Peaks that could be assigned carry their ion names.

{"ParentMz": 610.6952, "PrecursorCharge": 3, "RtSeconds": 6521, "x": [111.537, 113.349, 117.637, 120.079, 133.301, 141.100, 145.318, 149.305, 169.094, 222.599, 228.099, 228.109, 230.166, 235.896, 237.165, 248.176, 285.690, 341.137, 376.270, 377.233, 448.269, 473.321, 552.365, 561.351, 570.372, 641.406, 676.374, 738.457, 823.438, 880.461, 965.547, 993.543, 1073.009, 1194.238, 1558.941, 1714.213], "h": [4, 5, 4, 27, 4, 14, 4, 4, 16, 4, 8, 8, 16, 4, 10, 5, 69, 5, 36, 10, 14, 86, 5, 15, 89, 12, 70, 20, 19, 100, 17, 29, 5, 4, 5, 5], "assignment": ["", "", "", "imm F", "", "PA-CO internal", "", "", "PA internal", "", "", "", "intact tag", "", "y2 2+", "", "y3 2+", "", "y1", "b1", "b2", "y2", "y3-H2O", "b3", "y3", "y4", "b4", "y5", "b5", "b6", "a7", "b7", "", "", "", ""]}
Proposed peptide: (+229.16)-FALDFGLVPAPPK(+229.16)
Conf.: firm
Modifications: a TMT 6/10/11-plex tag on the N-terminus and a TMT 6/10/11-plex tag on K13
Formula: C84[13C]8H142N16[15N]2O20
Theoretical neutral mass: 1829.0857 Da
Precursor mass error: -12.0 ppm
Intensity explained: 90%
Cleavages seen: 12 of 12
From protein: Trans-L-3-hydroxyproline dehydratase (L3hypdh, Q9CXA2)
Location: 114-126
Protein's organism: Mus musculus

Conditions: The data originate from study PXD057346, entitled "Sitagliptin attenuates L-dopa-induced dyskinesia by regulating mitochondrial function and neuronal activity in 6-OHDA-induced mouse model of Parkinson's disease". The sample material stems from Mus musculus. The sample: run type: fraction series; material: striatum; mixed conditions: vehicle + L-dopa and sitagliptin + L-dopa; fraction: fraction 03. Protease for the digest: trypsin. Fragmentation was carried out by HCD, with Orbitrap Exploris 240 as the instrument.